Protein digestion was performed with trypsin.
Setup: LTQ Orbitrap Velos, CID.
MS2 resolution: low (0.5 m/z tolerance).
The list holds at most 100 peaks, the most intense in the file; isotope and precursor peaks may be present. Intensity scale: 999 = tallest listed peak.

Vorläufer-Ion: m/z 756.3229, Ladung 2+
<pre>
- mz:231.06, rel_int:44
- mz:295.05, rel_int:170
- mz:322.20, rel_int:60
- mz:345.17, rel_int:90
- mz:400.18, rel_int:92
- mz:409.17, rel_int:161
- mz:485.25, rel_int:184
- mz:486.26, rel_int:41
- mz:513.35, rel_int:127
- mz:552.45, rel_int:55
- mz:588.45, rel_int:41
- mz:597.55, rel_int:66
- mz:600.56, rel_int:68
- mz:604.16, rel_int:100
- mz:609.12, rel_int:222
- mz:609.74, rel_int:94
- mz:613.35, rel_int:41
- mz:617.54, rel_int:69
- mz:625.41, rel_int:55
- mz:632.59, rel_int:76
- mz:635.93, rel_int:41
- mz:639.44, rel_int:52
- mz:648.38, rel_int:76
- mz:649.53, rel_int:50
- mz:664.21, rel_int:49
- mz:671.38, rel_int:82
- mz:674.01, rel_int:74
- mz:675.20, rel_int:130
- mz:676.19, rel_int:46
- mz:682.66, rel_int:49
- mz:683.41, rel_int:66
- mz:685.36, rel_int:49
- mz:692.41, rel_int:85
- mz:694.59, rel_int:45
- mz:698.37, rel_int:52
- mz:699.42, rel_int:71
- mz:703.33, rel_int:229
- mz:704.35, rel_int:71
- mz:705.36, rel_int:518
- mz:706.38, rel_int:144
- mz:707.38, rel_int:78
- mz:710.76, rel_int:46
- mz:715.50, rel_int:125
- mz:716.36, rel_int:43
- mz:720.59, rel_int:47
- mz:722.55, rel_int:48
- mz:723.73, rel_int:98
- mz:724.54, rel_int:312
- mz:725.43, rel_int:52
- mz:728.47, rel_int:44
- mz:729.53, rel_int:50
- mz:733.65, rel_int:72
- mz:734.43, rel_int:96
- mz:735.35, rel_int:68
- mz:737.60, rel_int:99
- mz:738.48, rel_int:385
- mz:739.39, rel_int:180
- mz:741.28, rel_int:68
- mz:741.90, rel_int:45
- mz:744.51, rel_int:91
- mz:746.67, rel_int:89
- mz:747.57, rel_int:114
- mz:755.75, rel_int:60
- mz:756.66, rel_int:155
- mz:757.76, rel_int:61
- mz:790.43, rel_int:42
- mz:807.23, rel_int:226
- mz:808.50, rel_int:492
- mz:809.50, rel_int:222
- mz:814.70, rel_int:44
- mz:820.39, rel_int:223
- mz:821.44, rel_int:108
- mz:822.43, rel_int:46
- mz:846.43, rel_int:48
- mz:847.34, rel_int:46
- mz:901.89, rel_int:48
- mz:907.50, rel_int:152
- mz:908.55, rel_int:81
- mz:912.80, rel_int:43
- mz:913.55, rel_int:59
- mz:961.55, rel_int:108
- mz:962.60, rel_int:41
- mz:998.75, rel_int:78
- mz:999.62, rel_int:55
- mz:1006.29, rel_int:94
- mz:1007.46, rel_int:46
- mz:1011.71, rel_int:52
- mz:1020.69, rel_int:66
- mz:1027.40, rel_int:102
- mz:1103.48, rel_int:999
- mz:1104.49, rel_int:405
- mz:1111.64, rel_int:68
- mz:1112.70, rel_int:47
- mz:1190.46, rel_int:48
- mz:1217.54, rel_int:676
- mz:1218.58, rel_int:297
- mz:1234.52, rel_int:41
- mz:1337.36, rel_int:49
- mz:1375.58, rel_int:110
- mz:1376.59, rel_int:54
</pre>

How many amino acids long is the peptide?
11 amino acid residues.

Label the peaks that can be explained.
1103.48: y_8, 1217.54: y_9, 705.36: y_5, 1104.49: y_8 M+1, 1218.58: y_9 M+1, 807.23: b_6, 820.39: y_6, 485.25: y_3, 295.05: b_2, 409.17: b_3, 706.38: y_5 M+1, 675.20: b_5-17, 747.57: prec-18^2, 821.44: y_6 M+1, 1027.40: b_8, 609.74: y_9^2, 692.41: b_5, 648.38: y_4, 322.20: y_2, 1190.46: b_9, 676.19: b_5-17 M+1, 486.26: y_3 M+1

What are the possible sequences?
FM[+15.9949]NPWDGYYFR
Match confidence: almost certain

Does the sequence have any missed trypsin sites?
The peptide contains none.

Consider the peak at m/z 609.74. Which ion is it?
Peak at m/z 609.74, assigned y_9^2: the last 9 residues (NPWDGYYFR), charge 2+.